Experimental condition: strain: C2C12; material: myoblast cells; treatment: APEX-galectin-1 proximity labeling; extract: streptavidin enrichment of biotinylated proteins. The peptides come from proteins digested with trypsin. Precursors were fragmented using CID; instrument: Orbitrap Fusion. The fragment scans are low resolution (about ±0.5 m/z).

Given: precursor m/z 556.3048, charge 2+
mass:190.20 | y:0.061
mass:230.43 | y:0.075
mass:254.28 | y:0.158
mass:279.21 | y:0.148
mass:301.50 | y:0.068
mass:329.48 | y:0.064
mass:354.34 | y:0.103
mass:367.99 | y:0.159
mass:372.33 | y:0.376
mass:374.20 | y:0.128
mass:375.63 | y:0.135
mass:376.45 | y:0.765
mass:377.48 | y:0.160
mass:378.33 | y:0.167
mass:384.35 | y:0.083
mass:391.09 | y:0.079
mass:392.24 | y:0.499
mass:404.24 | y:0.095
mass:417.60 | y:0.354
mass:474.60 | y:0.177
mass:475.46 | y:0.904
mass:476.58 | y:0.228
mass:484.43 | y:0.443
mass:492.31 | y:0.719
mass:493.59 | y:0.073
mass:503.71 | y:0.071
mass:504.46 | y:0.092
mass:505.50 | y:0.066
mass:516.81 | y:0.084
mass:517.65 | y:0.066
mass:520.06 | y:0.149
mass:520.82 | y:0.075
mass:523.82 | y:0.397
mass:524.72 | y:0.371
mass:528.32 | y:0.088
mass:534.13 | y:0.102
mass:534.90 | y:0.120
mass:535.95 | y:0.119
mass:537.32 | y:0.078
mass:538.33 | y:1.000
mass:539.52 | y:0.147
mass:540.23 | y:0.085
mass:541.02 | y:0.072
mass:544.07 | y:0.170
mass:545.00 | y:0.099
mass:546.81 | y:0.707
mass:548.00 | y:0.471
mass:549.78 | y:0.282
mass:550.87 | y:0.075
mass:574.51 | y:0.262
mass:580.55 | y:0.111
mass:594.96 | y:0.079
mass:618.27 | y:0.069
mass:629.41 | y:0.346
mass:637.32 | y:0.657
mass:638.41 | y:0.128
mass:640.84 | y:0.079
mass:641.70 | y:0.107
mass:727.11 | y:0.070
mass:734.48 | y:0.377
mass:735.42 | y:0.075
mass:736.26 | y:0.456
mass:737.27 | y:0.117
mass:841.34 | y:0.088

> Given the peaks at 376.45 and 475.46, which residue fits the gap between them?
Here the gap is 99.01, a match for valine (V) with its residue mass of 99.07.

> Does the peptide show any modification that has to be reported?
Yep: carbamidomethylation on C4 and a TMT 6/10/11-plex tag on K7.

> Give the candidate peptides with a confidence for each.
DYVC(cam)VVK(tmt) [0.95]

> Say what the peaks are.
| m/z | ion |
|---|---|
| 376.45 | y1 |
| 475.46 | y2 |
| 574.51 | y3 |
| 734.48 | y4 |
| 367.99 | y4^2+ |
| 417.60 | y5^2+ |
| 279.21 | b2 |
| 378.33 | b3 |
| 538.33 | b4 |
| 637.32 | b5 |
| 736.26 | b6 |
| 377.48 | y1 isotope |
| 476.58 | y2 isotope |
| 539.52 | b4 isotope |
| 638.41 | b5 isotope |
| 735.42 | y4 isotope |
| 737.27 | b6 isotope |